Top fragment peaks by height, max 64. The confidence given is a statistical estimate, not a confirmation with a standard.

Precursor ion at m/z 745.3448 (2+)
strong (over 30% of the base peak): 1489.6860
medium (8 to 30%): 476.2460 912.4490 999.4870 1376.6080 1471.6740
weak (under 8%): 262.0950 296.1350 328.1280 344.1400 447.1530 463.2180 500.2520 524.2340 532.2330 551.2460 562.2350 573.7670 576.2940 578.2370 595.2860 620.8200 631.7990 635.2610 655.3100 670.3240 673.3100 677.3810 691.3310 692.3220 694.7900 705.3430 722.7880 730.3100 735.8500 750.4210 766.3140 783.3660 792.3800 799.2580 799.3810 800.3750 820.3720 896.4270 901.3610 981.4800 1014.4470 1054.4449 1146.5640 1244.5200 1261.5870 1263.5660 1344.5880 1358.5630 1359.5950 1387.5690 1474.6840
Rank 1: LDDFSLEGHPMTK
Estimated probability: 99%
Competing matches: none in contention
Chemical formula: C65H100N16O22S
Theoretical neutral mass: 1488.6919 Da
Explained intensity: 73%
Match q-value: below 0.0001
Protein match: Phytanoyl-CoA dioxygenase (PDIGIT_LOCUS6020, A0A9W4UB52)
Residues: 40-52
Residues whose order the peaks leave open: G8-H9, P10-K13
Assignments: 476.25 y4, 670.32 y6, 799.38 y7, 912.45 y8, 999.49 y9, 500.25 y9++, 1146.56 y10, 1261.59 y11, 1376.61 y12, 344.14 b3, 578.24 b5, 691.33 b6, 820.37 b7, 1014.45 b9, 981.48 y9-H2O, 1359.60 y12-NH3, 673.31 b6-H2O, 1489.69 prec, 463.22 int. DFSL

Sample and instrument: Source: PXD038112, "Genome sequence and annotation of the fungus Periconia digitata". The sample was taken from Periconia digitata. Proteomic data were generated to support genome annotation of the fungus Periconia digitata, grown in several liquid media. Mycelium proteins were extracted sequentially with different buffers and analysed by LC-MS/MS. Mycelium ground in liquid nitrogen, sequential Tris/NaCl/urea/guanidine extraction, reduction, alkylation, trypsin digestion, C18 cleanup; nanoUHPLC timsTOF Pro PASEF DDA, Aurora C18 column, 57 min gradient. Experimental condition: strain: Y3 (CNCM I-4278); material: mycelium. Digestion of the proteins employed trypsin. The instrument in this experiment was timsTOF Pro.